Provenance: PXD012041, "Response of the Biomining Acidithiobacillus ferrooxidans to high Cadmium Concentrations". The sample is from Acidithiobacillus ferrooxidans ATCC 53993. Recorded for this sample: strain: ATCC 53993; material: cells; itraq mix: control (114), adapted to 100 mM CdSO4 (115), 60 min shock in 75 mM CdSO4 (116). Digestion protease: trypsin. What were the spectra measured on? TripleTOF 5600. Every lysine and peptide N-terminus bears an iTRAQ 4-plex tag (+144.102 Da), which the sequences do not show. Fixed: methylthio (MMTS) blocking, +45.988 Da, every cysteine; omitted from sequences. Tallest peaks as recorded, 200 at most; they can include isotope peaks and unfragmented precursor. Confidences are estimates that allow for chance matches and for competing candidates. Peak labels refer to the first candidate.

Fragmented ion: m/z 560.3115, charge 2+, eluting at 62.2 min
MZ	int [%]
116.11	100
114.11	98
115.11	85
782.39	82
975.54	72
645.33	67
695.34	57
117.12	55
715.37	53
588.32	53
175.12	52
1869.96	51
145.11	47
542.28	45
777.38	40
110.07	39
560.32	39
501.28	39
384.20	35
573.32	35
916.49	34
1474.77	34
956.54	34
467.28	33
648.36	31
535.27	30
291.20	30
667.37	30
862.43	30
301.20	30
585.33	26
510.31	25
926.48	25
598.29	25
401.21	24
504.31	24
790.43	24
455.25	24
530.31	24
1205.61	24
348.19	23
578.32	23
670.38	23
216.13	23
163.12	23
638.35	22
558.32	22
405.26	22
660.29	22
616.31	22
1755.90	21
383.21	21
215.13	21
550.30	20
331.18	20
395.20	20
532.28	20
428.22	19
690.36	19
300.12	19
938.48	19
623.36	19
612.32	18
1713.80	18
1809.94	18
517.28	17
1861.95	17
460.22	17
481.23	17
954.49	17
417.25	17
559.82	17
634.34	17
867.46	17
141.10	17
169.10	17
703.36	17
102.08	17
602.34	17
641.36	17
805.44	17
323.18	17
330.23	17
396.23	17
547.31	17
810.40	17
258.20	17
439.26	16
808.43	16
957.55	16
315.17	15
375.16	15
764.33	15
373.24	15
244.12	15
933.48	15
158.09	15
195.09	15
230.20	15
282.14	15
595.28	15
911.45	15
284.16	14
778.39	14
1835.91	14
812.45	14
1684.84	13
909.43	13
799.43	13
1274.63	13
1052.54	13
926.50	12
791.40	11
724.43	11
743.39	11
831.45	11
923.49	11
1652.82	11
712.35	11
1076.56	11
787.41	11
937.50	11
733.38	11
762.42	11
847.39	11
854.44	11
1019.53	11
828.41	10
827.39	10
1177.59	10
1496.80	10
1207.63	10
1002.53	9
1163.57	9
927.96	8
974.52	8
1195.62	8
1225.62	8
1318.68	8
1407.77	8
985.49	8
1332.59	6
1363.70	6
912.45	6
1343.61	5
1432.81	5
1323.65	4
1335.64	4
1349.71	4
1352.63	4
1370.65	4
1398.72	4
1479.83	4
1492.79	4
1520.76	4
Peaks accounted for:
* 175.12 = y1
* 401.21 = y3
* 616.31 = y5
* 715.37 = y6
* 862.43 = y7
* 258.20 = b1
* 405.26 = b2
* 158.09 = y1-NH3
* 383.21 = y3-H2O
* 598.29 = y5-H2O
* 799.43 = b6-NH3
* 230.20 = a1
* 145.11 = cleaved tag
* 114.11 = tag reporter
* 115.11 = tag reporter
* 116.11 = tag reporter
* 117.12 = tag reporter
First choice: LFVTNPER, 0.90
Modifications: only the fixed ones
Chemical formula: C48[13C]3H82N13[15N]O14
Calculated mass: 1118.6206 Da
Intensity explained: 21%
Cleavages seen: 5 of 7
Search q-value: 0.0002